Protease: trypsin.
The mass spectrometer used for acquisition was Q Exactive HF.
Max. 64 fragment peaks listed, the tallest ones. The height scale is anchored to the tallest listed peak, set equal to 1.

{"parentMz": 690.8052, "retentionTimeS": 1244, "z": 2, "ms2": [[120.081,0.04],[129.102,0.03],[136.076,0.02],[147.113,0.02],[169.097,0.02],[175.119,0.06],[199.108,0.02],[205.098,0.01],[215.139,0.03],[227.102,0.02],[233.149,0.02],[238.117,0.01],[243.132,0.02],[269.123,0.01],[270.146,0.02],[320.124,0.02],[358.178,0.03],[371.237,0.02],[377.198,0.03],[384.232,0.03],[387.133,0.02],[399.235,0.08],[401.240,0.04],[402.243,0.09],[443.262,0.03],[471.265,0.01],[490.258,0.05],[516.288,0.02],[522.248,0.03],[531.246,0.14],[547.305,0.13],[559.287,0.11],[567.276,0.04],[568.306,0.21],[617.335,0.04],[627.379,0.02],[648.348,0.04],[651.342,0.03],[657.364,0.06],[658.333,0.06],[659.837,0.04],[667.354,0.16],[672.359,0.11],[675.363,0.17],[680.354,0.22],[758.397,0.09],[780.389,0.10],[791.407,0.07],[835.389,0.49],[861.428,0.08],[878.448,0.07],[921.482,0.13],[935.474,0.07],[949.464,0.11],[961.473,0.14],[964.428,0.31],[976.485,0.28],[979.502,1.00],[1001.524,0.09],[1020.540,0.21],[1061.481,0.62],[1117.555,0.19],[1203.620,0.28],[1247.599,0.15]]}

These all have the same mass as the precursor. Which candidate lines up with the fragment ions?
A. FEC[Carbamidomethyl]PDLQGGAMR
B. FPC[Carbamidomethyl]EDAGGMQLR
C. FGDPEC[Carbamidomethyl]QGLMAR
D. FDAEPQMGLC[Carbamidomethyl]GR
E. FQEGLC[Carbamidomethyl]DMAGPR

Option C, FGDPEC[Carbamidomethyl]QGLMAR.

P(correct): 99%
What each peak is:
120.081,imm. F
175.119,y1
205.098,b2
320.124,b3
377.198,y3
387.133,int PEC[Carbamidomethyl]
522.248,y9-H2O^2+
531.246,y9^2+
547.305,y5
658.333,y6-NH3
675.363,y6
835.389,y7
964.428,y8
1061.481,y9